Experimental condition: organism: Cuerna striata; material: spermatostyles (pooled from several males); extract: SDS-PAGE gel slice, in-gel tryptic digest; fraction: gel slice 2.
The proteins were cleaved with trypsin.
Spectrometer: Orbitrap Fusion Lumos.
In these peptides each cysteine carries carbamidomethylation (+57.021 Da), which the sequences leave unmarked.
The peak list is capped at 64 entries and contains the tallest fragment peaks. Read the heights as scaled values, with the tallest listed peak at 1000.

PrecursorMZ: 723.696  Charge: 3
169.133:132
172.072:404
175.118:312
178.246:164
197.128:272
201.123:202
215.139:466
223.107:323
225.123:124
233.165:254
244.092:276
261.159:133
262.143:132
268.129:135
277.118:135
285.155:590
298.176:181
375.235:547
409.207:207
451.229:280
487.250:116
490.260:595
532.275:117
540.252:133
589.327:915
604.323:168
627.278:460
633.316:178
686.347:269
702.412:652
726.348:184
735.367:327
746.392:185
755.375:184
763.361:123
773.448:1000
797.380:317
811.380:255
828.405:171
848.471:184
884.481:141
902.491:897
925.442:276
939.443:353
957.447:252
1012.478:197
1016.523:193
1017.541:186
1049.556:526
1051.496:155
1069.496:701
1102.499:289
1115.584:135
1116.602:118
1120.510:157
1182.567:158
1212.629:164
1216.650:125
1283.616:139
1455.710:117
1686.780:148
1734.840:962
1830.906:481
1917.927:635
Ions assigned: 175.118: y1 +R | 375.235: y3 +LS | 490.260: y4 +D | 589.327: y5 +V | 702.412: y6 +L | 773.448: y7 +A | 902.491: y8 +E | 1049.556: y9 +F | 1212.629: y10 +Y | 1455.710: y12 +DQ | 957.447: b8 | 1120.510: b9 +Y | 884.481: y8-H2O | 225.123: b2-H2O | 811.380: b7-H2O | 939.443: b8-H2O | 1102.499: b9-H2O | 215.139: a2 | 201.123: internal LS | 244.092: internal DQ | 277.118: internal FE
Peptide candidates: {"ELDIDKDQYFEALVDLSR": "high"}
Modified residues: none
Theoretical neutral mass: 2168.0637 Da
Share of listed intensity explained: 43%
Protein: Peptidase M13 N-terminal domain-containing protein (g.34088, A0A1B6F4Q7)
Order taken from the database: E1-K6, D7-Q8, L16-S17